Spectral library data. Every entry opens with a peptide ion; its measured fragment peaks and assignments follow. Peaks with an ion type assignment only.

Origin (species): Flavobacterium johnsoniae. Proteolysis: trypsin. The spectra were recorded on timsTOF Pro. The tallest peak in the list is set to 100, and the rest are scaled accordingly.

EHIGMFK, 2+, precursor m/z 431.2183
(249.099 35) <b2-H2O>; (267.106 40) <b2>; (294.180 76) <y2>; (380.188 13) <b3>; (419.203 86) <b4-H2O>
(437.216 72) <b4>; (439.211 20) <internal HIGM>; (482.245 100) <y4>; (550.244 32) <b5-H2O>; (568.251 32) <b5>
(595.329 100) <y5>; (732.386 47) <y6>
Est. probability: 99%

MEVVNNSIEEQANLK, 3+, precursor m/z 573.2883
(261.089 10) <b2>; (357.214 7) <y3-NH3>; (360.164 8) <b3>; (445.275 20) <y4>; (459.226 7) <b4>
(670.279 8) <b6-NH3>; (687.315 20) <b6>; (702.379 42) <y6>; (756.330 26) <b7-H2O>; (757.324 19) <b7-NH3>
(774.348 26) <b7>; (831.421 100) <y7>; (869.422 8) <b8-H2O>; (944.508 47) <y8>; (1145.535 22) <b10>
Est. probability: 99%

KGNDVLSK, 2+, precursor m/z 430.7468
(300.168 13) <b3>; (347.227 12) <y3>; (397.184 23) <b4-H2O>; (415.197 30) <b4>; (446.293 26) <y4>
(486.262 16) <a5>; (497.239 18) <b5-NH3>; (514.258 45) <b5>; (599.354 23) <a6>; (627.344 54) <b6>
(675.366 35) <y6>; (715.376 36) <y7-NH3>; (732.388 100) <y7>; (860.481 79) <precursor>
Est. probability: 99%

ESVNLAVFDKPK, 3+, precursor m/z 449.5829
(244.165 10) <y2>; (301.149 7) <internal SVN>; (372.261 12) <y3>; (412.180 15) <b4-H2O>; (430.192 11) <b4>
(469.278 9) <y4-H2O>; (487.286 31) <y4>; (525.266 18) <b5-H2O>; (543.284 14) <b5>; (634.358 100) <y5>
(715.423 6) <y6-H2O>; (733.424 17) <y6>; (804.455 37) <y7>; (1031.590 8) <y9>
Est. probability: 99%

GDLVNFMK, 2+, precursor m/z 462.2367
(327.204 7) <internal LVN>; (393.158 7) <internal NFM>; (425.224 29) <y3>; (474.269 13) <internal LVNF>; (481.244 6) <b5-H2O>
(522.240 13) <y4-NH3>; (539.264 95) <y4>; (638.334 100) <y5>; (751.421 41) <y6>
Est. probability: 99%